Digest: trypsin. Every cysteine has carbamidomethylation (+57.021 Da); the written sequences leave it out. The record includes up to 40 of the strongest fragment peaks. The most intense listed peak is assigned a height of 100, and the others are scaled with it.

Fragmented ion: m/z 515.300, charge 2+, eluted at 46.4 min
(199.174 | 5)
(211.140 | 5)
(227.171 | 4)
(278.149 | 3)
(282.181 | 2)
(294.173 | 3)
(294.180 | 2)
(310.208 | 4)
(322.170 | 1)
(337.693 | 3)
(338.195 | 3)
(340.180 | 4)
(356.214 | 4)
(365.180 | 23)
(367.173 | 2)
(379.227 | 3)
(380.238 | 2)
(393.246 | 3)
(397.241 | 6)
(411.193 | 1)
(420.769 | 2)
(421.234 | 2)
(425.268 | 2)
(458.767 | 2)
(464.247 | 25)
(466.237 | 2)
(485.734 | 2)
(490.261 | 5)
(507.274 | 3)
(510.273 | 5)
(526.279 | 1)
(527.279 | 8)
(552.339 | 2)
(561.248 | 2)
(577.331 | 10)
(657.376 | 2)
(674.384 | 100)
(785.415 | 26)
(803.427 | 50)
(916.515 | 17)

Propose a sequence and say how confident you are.
* LLEPIVSMK [confident, 99%]

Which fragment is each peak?
211.140  internal-PI
227.171  b2
278.149  y2
310.208  internal-PIV
322.170  internal-LEP-H2O
337.693  y6(2+)
340.180  internal-LEP
356.214  b3
365.180  y3
397.241  internal-PIVS
464.247  y4
577.331  y5
674.384  y6
785.415  y7-H2O
803.427  y7
916.515  y8

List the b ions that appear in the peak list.
b2 and b3.

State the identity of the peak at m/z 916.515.
m/z 916.515 is identified as y8, representing the last 8 residues (LEPIVSMK), charge 1+.